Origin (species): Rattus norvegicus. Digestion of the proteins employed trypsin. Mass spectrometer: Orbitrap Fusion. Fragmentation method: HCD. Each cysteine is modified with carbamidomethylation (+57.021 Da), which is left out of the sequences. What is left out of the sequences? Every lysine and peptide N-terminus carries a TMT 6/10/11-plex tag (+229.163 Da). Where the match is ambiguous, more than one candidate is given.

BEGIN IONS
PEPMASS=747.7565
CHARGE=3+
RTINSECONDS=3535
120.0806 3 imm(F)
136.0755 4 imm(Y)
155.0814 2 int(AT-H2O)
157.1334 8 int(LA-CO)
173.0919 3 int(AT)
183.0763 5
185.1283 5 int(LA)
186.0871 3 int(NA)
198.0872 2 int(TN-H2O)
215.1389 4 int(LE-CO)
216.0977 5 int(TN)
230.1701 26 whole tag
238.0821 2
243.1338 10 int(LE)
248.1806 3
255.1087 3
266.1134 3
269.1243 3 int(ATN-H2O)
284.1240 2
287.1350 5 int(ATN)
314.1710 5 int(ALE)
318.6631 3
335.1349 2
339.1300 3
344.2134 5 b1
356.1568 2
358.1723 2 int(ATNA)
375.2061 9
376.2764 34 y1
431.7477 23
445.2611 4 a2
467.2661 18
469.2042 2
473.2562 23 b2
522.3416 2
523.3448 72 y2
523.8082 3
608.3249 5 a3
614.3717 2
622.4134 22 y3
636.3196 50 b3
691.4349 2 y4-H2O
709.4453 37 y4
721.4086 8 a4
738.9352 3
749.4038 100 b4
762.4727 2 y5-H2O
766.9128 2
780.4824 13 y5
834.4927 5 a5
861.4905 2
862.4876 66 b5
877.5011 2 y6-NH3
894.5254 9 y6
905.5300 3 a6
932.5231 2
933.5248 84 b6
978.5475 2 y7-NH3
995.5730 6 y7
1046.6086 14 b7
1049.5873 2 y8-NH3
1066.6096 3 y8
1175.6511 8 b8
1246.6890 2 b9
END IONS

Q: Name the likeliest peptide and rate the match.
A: NEYLLALEATNASVFK
How sure: 99%
Close rivals: none found

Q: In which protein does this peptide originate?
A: SLIT-ROBO Rho GTPase-activating protein 2 (Srgap2, D4A208), residues 251 to 266.

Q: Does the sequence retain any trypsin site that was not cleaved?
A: No.